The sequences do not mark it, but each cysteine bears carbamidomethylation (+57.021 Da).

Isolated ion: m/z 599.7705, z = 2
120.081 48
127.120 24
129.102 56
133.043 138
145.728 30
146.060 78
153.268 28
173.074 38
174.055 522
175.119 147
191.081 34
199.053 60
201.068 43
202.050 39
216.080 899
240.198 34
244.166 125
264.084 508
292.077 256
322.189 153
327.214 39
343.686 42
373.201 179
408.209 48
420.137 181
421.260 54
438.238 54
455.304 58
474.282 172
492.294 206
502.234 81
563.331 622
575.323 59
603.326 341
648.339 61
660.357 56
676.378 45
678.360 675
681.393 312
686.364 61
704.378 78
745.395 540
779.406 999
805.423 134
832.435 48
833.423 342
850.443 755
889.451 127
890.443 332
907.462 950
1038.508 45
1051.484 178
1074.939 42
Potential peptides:
1. CMQTN(deam)AAVFR, 99%
Molecular formula: C49H79N15O16S2
Monoisotopic mass: 1197.5271 Da
Precursor error: -0.5 ppm
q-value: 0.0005
Protein: Succinate dehydrogenase [ubiquinone] flavoprotein subunit, mitochondrial (LOC113493067, A0A7E5VEH7)
Peaks accounted for:
120.081 → imm. F
133.043 → a1
175.119 → y1
264.084 → a2
292.077 → b2
322.189 → y2
420.137 → b3
421.260 → y3
474.282 → y4-H2O
492.294 → y4
563.331 → y5
678.360 → y6
779.406 → y7
889.451 → y8-H2O
890.443 → y8-NH3
907.462 → y8
1038.508 → y9

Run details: Organisms in this study: Spodoptera frugiperda and Trichoplusia ni. Conditions of this sample: strain: High Five; material: cells; extract: tryptic peptides, high pH reversed-phase prefractionated; method: MaxQuant Andromeda peak list, HCD FTMS. The digesting enzyme was trypsin. Peaks come from MaxQuant's processed lists, in which most multiply charged fragments are given as 1+.